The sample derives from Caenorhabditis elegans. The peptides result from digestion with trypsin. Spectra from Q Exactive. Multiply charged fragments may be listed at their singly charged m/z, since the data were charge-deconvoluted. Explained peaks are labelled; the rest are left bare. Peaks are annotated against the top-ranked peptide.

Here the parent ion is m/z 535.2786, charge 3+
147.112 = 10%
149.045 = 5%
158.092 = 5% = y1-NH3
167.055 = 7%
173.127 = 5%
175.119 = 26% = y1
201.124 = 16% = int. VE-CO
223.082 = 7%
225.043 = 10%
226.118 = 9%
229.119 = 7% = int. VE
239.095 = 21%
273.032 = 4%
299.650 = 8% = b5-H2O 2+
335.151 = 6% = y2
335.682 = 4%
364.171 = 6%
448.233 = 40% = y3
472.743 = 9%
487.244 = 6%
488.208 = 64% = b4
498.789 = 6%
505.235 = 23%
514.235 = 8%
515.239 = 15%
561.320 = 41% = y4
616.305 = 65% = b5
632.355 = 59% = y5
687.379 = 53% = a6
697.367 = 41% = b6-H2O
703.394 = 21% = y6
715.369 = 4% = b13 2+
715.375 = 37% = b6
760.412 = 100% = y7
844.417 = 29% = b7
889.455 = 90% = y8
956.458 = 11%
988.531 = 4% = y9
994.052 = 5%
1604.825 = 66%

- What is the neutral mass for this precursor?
  1602.814 Da. Working: subtract the proton mass 1.00728 from the m/z, then multiply by 3.

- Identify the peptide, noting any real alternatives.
  RESDKVEGAALLC(cam)R
Posterior probability: 99%

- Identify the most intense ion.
  You are looking at y7 at m/z 760.412, which corresponds to the last 7 residues (GAALLCR), charge 1+.

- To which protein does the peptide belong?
  Protein FAM76A (CELE_K04F10.7, O44772), residues 84 to 97.

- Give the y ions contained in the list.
  y1, y2, y3, y4, y5, y6, y7, y8 and y9.

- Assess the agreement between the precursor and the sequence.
  The calculated m/z comes out at 535.2789, for an error of -0.5 ppm.